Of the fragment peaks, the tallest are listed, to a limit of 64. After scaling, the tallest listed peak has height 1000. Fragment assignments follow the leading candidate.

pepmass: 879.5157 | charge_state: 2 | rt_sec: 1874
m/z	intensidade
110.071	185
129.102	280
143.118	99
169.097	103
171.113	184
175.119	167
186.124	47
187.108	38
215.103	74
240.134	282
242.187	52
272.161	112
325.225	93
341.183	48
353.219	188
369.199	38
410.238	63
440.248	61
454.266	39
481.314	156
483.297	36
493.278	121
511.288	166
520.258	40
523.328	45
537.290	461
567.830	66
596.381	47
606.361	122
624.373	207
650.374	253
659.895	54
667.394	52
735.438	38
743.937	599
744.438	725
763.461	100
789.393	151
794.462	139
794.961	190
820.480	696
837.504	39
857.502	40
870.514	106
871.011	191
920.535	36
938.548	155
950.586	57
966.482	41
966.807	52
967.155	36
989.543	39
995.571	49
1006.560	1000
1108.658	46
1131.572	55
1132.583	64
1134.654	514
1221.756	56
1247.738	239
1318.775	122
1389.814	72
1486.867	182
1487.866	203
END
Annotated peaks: {"175.119": "y1 +R", "369.199": "y3 +GH", "537.290": "y5 +PA", "650.374": "y6 +L", "763.461": "y7 +I", "820.480": "y8 +G", "1006.560": "y9 +W", "1134.654": "y10 +K", "567.830": "y10^2", "1247.738": "y11 +L", "1486.867": "y14 +PAA", "743.937": "y14^2", "794.462": "y15^2 +T", "171.113": "b2 +GL", "272.161": "b3 +T", "440.248": "b5 +PA", "511.288": "b6 +A", "624.373": "b7 +L", "938.548": "b9 +KW", "995.571": "b10 +G", "1108.658": "b11 +I", "659.895": "b13^2 +LP", "520.258": "y5-NH3", "493.278": "b6-H2O", "606.361": "b7-H2O", "735.438": "b8-NH3", "920.535": "b9-H2O", "143.118": "a2", "483.297": "a6", "596.381": "a7", "870.514": "parent-H2O^2", "169.097": "PA internal", "240.134": "PAA internal", "242.187": "LK internal", "341.183": "TPAA internal", "353.219": "PAAL internal", "481.314": "PAALK internal", "667.394": "PAALKW internal", "110.071": "immonium H", "744.438": "y14^2 iso1", "794.961": "y15^2 iso1", "871.011": "parent-H2O^2 iso1", "1487.866": "y14 iso1"}
Possible identities: {"GLTPAALKWGILPAGHR": "99%"}
Mods: none | Monoisotopic mass: 1757.0101 Da | Precursor mass error: +3.9 ppm | Species: Akkermansia muciniphila | Observed mass: 1757.017 Da

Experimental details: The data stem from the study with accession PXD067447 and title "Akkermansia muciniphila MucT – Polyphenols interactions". Biological source: Akkermansia muciniphila ATCC BAA-835. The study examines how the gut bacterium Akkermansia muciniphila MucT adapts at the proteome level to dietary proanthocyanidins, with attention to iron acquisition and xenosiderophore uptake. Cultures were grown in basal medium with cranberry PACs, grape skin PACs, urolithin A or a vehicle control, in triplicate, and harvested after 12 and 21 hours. Sample details: strain: MucT (ATCC BAA-835); material: cells; medium: basal medium; treatment: vehicle control; time: 21 h. Enzyme used for proteolysis: trypsin. Data were collected with HCD fragmentation on Orbitrap Exploris 480.